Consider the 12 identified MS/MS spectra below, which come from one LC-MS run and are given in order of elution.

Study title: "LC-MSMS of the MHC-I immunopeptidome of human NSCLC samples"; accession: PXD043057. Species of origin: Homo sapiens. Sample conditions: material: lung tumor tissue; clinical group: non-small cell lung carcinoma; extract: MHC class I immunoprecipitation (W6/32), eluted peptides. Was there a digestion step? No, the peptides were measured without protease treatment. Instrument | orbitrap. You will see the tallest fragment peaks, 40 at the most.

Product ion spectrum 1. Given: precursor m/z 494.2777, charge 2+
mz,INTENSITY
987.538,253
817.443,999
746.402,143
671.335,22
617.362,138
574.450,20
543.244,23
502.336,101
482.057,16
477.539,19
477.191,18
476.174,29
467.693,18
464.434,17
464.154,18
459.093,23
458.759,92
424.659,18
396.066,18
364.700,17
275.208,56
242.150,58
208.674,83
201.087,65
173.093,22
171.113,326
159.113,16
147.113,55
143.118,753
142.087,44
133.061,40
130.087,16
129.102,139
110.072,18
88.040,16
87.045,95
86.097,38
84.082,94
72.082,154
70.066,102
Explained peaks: 147.113 is y1 | 275.208 is y2 | 502.336 is y5 | 617.362 is y6 | 746.402 is y7 | 817.443 is y8 | 458.759 is y9++ | 171.113 is b2 | 242.150 is b3 | 543.244 is b6 | 129.102 is y1-H2O | 130.087 is y1-NH3 | 364.700 is y7-H2O++ | 143.118 is a2 | 173.093 is int AE-CO | 201.087 is int AE | 72.082 is V immonium | 84.082 is K-NH3 immonium | 86.097 is L/I immonium | 88.040 is D immonium
Leading candidate: AVAEDGGLKK 99%
Chemical formula: C42H74N12O15
Precursor mass error: +1.2 ppm
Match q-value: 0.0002
Measured neutral mass: 986.541 Da

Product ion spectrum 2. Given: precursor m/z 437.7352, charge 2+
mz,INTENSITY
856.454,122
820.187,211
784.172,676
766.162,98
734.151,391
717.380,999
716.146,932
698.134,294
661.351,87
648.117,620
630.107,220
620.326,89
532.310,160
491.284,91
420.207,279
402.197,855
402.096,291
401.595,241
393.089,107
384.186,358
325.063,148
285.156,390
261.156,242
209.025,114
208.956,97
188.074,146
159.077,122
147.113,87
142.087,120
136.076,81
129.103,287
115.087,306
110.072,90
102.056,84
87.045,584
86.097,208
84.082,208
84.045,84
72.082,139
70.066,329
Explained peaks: 147.113 is y1 | 261.156 is y2 | 532.310 is y5 | 661.351 is y6 | 129.103 is y1-H2O | 115.087 is a2 | 84.045 is E-H2O immonium | 84.082 is K-NH3 immonium | 86.097 is L/I immonium | 102.056 is E immonium
Leading candidate: AAAEASLNK 90%
Chemical formula: C36H63N11O14
Precursor mass error: +0.3 ppm
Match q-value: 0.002
Measured neutral mass: 873.456 Da

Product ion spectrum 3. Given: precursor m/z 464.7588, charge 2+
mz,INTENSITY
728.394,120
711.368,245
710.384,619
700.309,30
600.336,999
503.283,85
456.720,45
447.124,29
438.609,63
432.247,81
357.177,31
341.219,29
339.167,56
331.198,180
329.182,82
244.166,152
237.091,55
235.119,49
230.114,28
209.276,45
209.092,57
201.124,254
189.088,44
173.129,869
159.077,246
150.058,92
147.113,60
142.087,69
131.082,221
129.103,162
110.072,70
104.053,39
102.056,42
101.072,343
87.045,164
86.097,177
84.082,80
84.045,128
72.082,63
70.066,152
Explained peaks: 147.113 is y1 | 244.166 is y2 | 331.198 is y3 | 432.247 is y4 | 503.283 is y5 | 600.336 is y6 | 728.394 is y7 | 201.124 is b2 | 329.182 is b3 | 129.103 is y1-H2O | 710.384 is y7-H2O | 711.368 is y7-NH3 | 173.129 is a2 | 189.088 is int TS | 357.177 is int PATS | 70.066 is P immonium | 84.045 is Q-NH3 immonium | 84.082 is K-NH3 immonium | 86.097 is L/I immonium | 101.072 is Q immonium
Leading candidate: SIQPATSPK 99%
Chemical formula: C40H69N11O14
Precursor mass error: +0.5 ppm
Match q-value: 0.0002
Measured neutral mass: 927.503 Da

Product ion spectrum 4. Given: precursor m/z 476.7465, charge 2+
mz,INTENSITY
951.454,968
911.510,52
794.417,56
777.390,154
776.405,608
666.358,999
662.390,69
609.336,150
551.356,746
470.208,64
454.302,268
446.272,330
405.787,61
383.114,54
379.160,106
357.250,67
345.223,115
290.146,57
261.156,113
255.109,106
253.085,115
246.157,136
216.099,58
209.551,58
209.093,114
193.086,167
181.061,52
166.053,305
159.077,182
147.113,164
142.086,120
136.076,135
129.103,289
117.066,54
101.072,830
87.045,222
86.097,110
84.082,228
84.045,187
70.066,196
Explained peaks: 246.157 is y2 | 345.223 is y3 | 446.272 is y4 | 609.336 is y5 | 666.358 is y6 | 794.417 is y7 | 159.077 is b2 | 776.405 is y7-H2O | 777.390 is y7-NH3 | 84.045 is Q-NH3 immonium | 101.072 is Q immonium | 136.076 is Y immonium
Leading candidate: ASQGYTVAR 99%
Chemical formula: C40H65N13O14
Precursor mass error: +1.1 ppm
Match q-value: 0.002
Measured neutral mass: 951.478 Da

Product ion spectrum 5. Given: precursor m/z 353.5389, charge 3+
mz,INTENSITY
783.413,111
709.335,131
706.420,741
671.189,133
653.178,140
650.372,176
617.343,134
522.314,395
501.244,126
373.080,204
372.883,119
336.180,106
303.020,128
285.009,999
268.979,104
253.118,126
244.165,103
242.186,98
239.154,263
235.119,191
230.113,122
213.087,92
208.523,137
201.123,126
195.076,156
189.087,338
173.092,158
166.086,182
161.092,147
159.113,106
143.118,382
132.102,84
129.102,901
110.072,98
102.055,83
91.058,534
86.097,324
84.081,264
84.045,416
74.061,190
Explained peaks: 74.061 is y1++ | 244.165 is y2 | 617.343 is y5 | 201.123 is b2 | 129.102 is y1-H2O | 84.045 is Q-NH3 immonium | 84.081 is K-NH3 immonium | 86.097 is L/I immonium
Leading candidate: VTQIMKNPK 90%
Chemical formula: C46H83N13O13S
Precursor mass error: -0.5 ppm
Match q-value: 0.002
Measured neutral mass: 1057.595 Da

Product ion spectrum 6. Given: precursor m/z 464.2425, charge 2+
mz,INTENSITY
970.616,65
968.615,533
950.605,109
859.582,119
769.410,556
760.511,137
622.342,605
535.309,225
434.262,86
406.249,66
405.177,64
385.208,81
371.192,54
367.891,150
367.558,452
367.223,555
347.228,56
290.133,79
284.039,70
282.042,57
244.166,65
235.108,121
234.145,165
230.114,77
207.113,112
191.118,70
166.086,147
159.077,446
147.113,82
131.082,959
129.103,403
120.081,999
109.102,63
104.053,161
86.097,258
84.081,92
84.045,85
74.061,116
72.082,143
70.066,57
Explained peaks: 147.113 is y1 | 234.145 is y2 | 347.228 is y3 | 434.262 is y4 | 535.309 is y5 | 622.342 is y6 | 769.410 is y7 | 385.208 is y7++ | 159.077 is b2 | 129.103 is y1-H2O | 131.082 is a2 | 207.113 is int FS-CO | 235.108 is int FS | 74.061 is T immonium | 84.081 is K-NH3 immonium | 86.097 is L/I immonium | 120.081 is F immonium
Leading candidate: SAFSTSISK 99%
Chemical formula: C40H66N10O15
Precursor mass error: -0.5 ppm
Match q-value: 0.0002
Measured neutral mass: 926.470 Da

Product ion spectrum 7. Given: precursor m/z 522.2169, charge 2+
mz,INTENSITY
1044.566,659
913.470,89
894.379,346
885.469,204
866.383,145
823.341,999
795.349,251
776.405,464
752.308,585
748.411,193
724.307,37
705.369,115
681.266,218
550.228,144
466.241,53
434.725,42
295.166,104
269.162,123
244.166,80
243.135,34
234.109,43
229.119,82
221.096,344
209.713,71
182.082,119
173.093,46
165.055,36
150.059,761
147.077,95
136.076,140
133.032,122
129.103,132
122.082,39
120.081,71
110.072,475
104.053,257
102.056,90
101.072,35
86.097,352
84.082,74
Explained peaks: 150.059 is y1 | 221.096 is y2 | 550.228 is b4 | 681.266 is b5 | 752.308 is b6 | 823.341 is b7 | 894.379 is b8 | 724.307 is a6 | 795.349 is a7 | 866.383 is a8 | 104.053 is M immonium | 136.076 is Y immonium
Leading candidate: RYDDMAAAM 99%
Chemical formula: C42H66N12O15S2
Precursor mass error: -1.9 ppm
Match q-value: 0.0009
Measured neutral mass: 1042.419 Da

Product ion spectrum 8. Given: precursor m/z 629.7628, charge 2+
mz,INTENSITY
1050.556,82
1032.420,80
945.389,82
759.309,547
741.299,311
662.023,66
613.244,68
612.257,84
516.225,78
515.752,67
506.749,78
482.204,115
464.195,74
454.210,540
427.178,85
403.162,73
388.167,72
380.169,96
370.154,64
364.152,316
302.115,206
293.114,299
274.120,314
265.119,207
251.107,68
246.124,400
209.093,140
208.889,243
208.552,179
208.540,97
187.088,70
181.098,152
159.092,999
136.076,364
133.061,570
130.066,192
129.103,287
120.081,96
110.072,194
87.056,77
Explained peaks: 251.107 is y2 | 388.167 is y3 | 516.225 is y5 | 759.309 is y7 | 945.389 is y8 | 1032.420 is y9 | 370.154 is y3-H2O | 427.178 is y4-H2O | 612.257 is y6-H2O | 613.244 is y6-NH3 | 741.299 is y7-H2O | 464.195 is y8-H2O++ | 209.093 is b2-H2O | 482.204 is b4-H2O | 380.169 is int NAGH | 403.162 is int SWE | 87.056 is N immonium | 110.072 is H immonium | 159.092 is W immonium
Leading candidate: EPSWENAGHTM 99%
Chemical formula: C53H75N15O19S
Precursor mass error: +2.1 ppm
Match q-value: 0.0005
Measured neutral mass: 1257.511 Da

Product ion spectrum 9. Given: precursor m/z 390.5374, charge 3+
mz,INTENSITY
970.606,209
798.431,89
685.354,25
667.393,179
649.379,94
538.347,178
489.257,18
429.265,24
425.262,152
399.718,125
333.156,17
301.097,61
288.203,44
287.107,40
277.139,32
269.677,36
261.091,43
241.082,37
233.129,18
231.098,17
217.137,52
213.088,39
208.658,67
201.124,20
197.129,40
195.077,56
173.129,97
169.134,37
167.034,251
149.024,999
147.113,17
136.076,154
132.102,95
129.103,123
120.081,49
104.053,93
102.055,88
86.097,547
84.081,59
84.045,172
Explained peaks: 132.102 is y1 | 288.203 is y2 | 425.262 is y3 | 538.347 is y4 | 269.677 is y4++ | 667.393 is y5 | 798.431 is y6 | 399.718 is y6++ | 649.379 is y5-H2O | 241.082 is b2-H2O | 102.055 is a1 | 231.098 is a2 | 84.045 is E-H2O immonium | 86.097 is L/I immonium | 104.053 is M immonium
Leading candidate: EEIMEIHRI 99%
Chemical formula: C50H84N14O16S
Precursor mass error: -0.6 ppm
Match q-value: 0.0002
Measured neutral mass: 1168.590 Da

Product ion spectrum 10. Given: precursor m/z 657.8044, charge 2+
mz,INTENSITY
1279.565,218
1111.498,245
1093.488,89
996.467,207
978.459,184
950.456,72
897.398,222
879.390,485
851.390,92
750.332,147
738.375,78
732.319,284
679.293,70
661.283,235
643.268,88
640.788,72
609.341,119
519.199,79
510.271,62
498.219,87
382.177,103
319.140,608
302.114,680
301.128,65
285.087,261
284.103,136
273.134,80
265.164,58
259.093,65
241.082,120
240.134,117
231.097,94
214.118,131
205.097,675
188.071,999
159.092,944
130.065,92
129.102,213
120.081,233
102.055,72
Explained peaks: 205.097 is y1 | 319.140 is y2 | 259.093 is b2 | 679.293 is b5 | 750.332 is b6 | 897.398 is b7 | 996.467 is b8 | 301.128 is y2-H2O | 302.114 is y2-NH3 | 241.082 is b2-H2O | 498.219 is b4-H2O | 661.283 is b5-H2O | 732.319 is b6-H2O | 879.390 is b7-H2O | 978.459 is b8-H2O | 1093.488 is b9-NH3 | 102.055 is a1 | 231.097 is a2 | 214.118 is int VN | 382.177 is int YAF | 510.271 is int KYAF | 120.081 is F immonium | 159.092 is W immonium
Leading candidate: EEEKYAFVNW 99%
Chemical formula: C62H83N13O19
Precursor mass error: +1.1 ppm
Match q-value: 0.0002
Measured neutral mass: 1313.594 Da

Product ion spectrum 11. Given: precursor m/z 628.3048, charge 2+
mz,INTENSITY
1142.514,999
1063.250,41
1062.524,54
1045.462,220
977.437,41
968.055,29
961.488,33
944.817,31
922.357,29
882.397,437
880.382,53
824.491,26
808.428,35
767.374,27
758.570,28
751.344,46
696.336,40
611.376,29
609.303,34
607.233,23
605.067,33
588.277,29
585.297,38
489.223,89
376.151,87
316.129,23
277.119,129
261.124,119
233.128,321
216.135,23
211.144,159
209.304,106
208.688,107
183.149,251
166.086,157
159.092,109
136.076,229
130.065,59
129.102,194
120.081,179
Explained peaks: 166.086 is y1 | 609.303 is y4 | 696.336 is y5 | 767.374 is y6 | 882.397 is y7 | 1045.462 is y8 | 1142.514 is y9 | 211.144 is b2 | 277.119 is y2-H2O | 183.149 is a2 | 216.135 is int SK | 233.128 is int PY-CO | 261.124 is int PY | 316.129 is int WE | 376.151 is int PYD | 120.081 is F immonium | 136.076 is Y immonium | 159.092 is W immonium
Leading candidate: LPYDASKWEF 99%
Chemical formula: C61H82N12O17
Precursor mass error: +2.4 ppm
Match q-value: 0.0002
Measured neutral mass: 1254.595 Da

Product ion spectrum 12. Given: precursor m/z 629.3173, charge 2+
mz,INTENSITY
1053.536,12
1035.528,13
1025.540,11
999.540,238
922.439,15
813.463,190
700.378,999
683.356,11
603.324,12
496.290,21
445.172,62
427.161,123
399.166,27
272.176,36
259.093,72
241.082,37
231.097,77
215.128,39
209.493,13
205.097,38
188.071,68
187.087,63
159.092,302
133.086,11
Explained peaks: 205.097 is y1 | 603.324 is y4 | 700.378 is y5 | 813.463 is y6 | 999.540 is y7 | 259.093 is b2 | 445.172 is b3 | 1053.536 is b8 | 187.087 is y1-H2O | 683.356 is y5-NH3 | 241.082 is b2-H2O | 427.161 is b3-H2O | 922.439 is b7-H2O | 1035.528 is b8-H2O | 231.097 is a2 | 1025.540 is a8 | 496.290 is int LPRE | 159.092 is W immonium
Leading candidate: EEWLPRELW 99%
Chemical formula: C60H84N14O16
Precursor mass error: +0.9 ppm
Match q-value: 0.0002
Measured neutral mass: 1256.620 Da